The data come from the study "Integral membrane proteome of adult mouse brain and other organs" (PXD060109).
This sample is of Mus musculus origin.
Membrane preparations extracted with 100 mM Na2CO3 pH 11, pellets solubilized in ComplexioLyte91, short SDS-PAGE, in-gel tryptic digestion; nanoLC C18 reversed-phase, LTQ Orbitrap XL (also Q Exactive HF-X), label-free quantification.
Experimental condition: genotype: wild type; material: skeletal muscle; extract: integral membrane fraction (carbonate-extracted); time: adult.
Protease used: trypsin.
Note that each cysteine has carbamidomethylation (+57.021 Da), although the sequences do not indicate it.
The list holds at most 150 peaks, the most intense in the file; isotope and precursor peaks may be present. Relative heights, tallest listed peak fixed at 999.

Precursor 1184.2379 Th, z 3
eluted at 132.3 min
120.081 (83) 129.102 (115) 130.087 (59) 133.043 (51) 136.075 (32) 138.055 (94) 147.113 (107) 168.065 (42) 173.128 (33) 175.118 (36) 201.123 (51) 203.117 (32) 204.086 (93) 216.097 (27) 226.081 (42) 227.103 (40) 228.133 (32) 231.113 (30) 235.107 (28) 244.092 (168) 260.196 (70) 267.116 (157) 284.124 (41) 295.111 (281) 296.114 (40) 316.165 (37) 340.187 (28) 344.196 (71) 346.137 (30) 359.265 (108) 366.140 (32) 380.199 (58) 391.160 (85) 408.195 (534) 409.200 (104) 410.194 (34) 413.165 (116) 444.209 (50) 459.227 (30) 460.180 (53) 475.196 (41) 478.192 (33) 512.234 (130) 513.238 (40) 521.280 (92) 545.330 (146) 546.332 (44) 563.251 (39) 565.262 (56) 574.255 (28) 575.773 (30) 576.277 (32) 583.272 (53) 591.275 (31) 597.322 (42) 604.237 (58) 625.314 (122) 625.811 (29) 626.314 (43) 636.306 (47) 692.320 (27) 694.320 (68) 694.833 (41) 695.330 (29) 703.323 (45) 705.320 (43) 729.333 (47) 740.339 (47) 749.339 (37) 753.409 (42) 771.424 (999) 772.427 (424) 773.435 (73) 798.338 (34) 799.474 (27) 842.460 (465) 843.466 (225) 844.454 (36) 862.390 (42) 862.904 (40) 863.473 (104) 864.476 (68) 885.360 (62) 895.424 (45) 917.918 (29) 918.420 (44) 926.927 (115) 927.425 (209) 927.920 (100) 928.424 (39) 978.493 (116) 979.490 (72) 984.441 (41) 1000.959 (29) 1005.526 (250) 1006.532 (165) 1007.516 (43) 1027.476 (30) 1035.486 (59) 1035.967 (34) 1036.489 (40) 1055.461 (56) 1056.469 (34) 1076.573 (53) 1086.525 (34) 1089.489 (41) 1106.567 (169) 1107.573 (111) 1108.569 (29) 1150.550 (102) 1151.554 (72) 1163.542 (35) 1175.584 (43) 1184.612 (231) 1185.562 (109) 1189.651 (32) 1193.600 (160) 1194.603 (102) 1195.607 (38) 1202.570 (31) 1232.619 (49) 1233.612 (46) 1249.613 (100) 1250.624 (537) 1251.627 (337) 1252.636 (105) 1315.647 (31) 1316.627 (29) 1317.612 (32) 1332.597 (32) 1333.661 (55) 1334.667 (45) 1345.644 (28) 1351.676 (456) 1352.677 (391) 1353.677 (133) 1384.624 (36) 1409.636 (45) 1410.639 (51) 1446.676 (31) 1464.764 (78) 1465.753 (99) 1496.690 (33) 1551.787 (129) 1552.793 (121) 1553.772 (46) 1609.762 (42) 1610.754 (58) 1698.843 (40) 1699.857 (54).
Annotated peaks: 120.081 (imm F), 129.102 (y1-H2O), 130.087 (y1-NH3), 133.043 (imm C(cam)), 136.075 (imm Y), 147.113 (y1), 173.128 (SL-CO internal), 201.123 (SL internal), 216.097 (NE-CO internal), 226.081 (NE-H2O internal), 227.103 (PE internal), 228.133 (LN internal), 231.113 (b2-CH4SO), 235.107 (FS internal), 244.092 (NE internal), 260.196 (y2), 267.116 (a2), 284.124 (PEG internal), 295.111 (b2), 296.114 (b2 isotope), 344.196 (b3-CH4SO), 359.265 (y3), 380.199 (a3), 391.160 (NEF internal), 408.195 (b3), 409.200 (b3 isotope), 413.165 (PEGE internal), 444.209 (SLNE internal), 475.196 (CSLN internal), 478.192 (NEFS internal), 512.234 (PEGEV internal), 513.238 (PEGEV internal isotope), 521.280 (b4), 545.330 (y5), 546.332 (y5 isotope), 575.773 (b10(2+)), 576.277 (b10(2+) isotope), 625.314 (b11(2+)), 625.811 (b11(2+) isotope), 626.314 (b11(2+) 2nd isotope), 636.306 (b5), 705.320 (b12(2+)), 753.409 (y7-H2O), 771.424 (y7), 772.427 (y7 isotope), 773.435 (y7 2nd isotope), 799.474 (b7-CH4SO), 842.460 (y8), 843.466 (y8 isotope), 863.473 (b7), 864.476 (b7 isotope), 917.918 (b16-H2O(2+)), 918.420 (b16-NH3(2+)), 926.927 (b16(2+)), 927.425 (b16(2+) isotope), 927.920 (b16(2+) 2nd isotope), 928.424 (b16(2+) 3rd isotope), 978.493 (b8), 979.490 (b8 isotope), 1005.526 (y9), 1006.532 (y9 isotope), 1106.567 (y10), 1107.573 (y10 isotope), 1108.569 (y10 2nd isotope), 1150.550 (b10), 1151.554 (b10 isotope), 1175.584 (y11-H2O), 1193.600 (y11), 1194.603 (y11 isotope), 1195.607 (y11 2nd isotope), 1232.619 (y12-H2O), 1233.612 (y12-H2O isotope), 1249.613 (b11), 1250.624 (y12), 1251.627 (y12 isotope), 1252.636 (y12 2nd isotope), 1333.661 (y13-H2O), 1334.667 (y13-H2O isotope), 1345.644 (b12-CH4SO), 1351.676 (y13), 1352.677 (y13 isotope), 1353.677 (y13 2nd isotope), 1409.636 (b12), 1410.639 (b12 isotope), 1464.764 (y14), 1496.690 (b13), 1551.787 (y15), 1552.793 (y15 isotope), 1609.762 (b14), 1610.754 (b14 isotope), 1698.843 (y16), 1699.857 (y16 isotope)
Call: M[+15.9949]FIIDKVDGDVCSLNEFSITGSTYAPEGEVLK
Posterior probability: 99%
Modified residues: oxidation on M1
Theoretical neutral mass: 3549.6895 Da
Bond coverage: 25 of 31
From protein: Sarcoplasmic/endoplasmic reticulum calcium ATPase 1 (Atp2a1, Q8R429)
Location: 366-397
Neutral mass: 3549.692 Da
Stretches of unproven order: M1-F2, K6-V7, G9-D10, N15-E16, P26-E27, G28-E29